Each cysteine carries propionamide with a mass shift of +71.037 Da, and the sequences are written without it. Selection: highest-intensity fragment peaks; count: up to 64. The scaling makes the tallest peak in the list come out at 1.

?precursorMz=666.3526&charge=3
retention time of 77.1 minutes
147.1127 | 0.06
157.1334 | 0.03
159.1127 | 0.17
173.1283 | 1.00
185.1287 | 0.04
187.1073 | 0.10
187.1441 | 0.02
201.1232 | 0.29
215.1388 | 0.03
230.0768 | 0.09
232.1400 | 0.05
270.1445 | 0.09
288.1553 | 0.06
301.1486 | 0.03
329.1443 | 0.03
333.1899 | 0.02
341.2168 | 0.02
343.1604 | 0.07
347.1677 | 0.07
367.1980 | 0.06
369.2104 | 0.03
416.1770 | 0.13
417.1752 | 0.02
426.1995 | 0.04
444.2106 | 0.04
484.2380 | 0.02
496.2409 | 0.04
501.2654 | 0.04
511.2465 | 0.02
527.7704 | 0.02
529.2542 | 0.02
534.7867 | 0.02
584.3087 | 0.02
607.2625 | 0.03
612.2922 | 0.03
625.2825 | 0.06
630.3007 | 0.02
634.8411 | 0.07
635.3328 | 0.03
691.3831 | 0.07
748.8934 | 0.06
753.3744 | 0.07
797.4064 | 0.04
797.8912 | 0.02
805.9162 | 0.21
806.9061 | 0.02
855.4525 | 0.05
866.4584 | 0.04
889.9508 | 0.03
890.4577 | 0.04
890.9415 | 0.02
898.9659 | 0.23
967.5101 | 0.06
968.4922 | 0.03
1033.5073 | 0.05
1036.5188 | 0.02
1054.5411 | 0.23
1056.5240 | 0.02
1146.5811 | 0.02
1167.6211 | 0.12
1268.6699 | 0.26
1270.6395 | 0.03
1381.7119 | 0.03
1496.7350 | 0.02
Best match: SLSVNDITLSTLKEEGYK [99%]
Mods: none; Formula: C87H145N21O32; Theoretical neutral mass: 1996.0365 Da; Matched intensity: 85%; Bond coverage: 15 of 17; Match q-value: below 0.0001; From protein: Dihydropyrimidine dehydrogenase [NADP(+)] (DPYD, Q28007); Taxon: Bos taurus
Fragment matches:
173.1283,a2
201.1232,b2
1268.6699,y11
898.9659,y16(2+)
1054.5411,y9
805.9162,y14(2+)
159.1127,internal SV-CO
416.1770,internal SVND
1167.6211,y10
187.1073,internal SV
230.0768,internal ND
270.1445,b3-H2O
634.8411,y11(2+)
753.3744,y6
691.3831,y12(2+)
343.1604,internal NDI
748.8934,y13(2+)
367.1980,y3
625.2825,y5
288.1553,b3
967.5101,y8
147.1127,y1
855.4525,y15(2+)
866.4584,y7
496.2409,y4
797.4064,y14-NH3(2+)
890.4577,y16-NH3(2+)
501.2654,b5
444.2106,internal NDIT
889.9508,y16-H2O(2+)
329.1443,internal VND
301.1486,internal SVN
215.1388,internal IT
369.2104,b4-H2O
584.3087,y10(2+)
527.7704,y9(2+)
187.1441,internal IT-CO
1036.5188,y9-H2O
484.2380,b5-NH3

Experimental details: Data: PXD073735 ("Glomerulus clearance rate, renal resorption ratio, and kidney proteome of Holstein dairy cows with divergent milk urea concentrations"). Organism(s): Bos taurus. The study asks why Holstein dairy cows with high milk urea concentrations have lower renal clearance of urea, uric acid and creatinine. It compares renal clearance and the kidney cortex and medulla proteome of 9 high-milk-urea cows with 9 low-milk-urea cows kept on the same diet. The sample: strain: German Holstein; material: kidney cortex and medulla; medium: total mixed ration, 15% crude protein. Digest: trypsin. MS/MS acquired on Q Exactive HF.